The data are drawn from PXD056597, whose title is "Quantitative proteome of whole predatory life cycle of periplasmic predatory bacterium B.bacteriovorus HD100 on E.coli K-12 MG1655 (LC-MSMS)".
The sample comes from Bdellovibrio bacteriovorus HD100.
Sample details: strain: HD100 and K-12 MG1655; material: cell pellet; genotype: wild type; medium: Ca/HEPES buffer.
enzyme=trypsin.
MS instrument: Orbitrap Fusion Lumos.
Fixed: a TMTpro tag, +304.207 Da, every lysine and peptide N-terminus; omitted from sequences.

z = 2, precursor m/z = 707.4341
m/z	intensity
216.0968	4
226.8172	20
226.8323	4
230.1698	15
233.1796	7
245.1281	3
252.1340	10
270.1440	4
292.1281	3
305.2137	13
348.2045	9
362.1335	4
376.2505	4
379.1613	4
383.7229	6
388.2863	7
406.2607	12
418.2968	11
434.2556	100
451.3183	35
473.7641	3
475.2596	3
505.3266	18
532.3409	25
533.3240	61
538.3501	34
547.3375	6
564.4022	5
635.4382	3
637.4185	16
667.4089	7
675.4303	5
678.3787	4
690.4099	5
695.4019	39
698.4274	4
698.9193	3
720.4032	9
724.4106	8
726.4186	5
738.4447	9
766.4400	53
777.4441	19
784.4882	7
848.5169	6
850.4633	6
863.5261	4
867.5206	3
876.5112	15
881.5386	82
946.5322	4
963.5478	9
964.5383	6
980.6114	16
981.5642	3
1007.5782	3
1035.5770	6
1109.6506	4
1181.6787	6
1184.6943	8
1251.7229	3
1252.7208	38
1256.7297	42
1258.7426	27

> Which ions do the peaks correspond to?
451.3183 → y_1 +K
538.3501 → y_2 +S
637.4185 → y_3 +V
784.4882 → y_4 +F
881.5386 → y_5 +P
980.6114 → y_6 +V
434.2556 → b_1 +E
533.3240 → b_2 +V
777.4441 → b_4 +PF
876.5112 → b_5 +V
963.5478 → b_6 +S
863.5261 → y_5-H2O
406.2607 → a_1
505.3266 → a_2
848.5169 → a_5
698.4274 → precursor-H2O 2+
698.9193 → precursor-NH3 2+
245.1281 → int PF
305.2137 → intact tag

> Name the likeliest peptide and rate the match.
EVPFVSK
Certainty: 0.99